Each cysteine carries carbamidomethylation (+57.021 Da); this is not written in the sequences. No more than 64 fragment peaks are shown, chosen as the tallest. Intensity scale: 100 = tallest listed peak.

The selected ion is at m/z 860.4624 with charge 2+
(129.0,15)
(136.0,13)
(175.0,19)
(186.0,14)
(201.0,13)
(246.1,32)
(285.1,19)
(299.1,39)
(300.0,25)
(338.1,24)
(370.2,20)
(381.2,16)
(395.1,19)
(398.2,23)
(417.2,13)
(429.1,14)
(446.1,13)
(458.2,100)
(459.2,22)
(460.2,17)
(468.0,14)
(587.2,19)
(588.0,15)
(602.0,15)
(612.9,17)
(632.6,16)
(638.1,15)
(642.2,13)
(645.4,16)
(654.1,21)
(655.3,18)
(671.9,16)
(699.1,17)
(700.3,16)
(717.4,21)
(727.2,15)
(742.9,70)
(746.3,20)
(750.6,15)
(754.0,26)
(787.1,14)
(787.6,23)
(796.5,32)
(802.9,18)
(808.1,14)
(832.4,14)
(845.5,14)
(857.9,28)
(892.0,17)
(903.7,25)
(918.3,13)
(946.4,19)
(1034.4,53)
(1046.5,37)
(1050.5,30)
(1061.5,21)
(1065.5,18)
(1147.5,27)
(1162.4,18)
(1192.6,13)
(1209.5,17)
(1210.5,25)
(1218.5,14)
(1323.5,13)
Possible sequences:
1. LGQVIYTASSLEPDVK (confident, 99%)
PTMs: none | Backbone bonds with an ion: 8 of 15 | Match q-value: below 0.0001 | Taxon: Trichodesmium erythraeum | Precursor neutral mass: 1718.910 Da | Residues the ladder does not order: L1-Q3, T7-S10, P13-D14, V15-K16
Assignments:
458.2  y_4
299.1  b_3
1046.5  y_10
246.1  y_2
398.2  b_4
459.2  y_4 iso1
370.2  a_4
587.2  y_5
1209.5  y_11
700.3  y_6
381.2  b_4-NH3
129.0  y_1-H2O
136.0  immonium Y

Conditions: Organism: Trichodesmium erythraeum IMS101. Recorded for this sample: strain: IMS101. Proteins were digested with trypsin. The measurements were made on Orbitrap Fusion. MS2 resolution: low (0.5 m/z tolerance).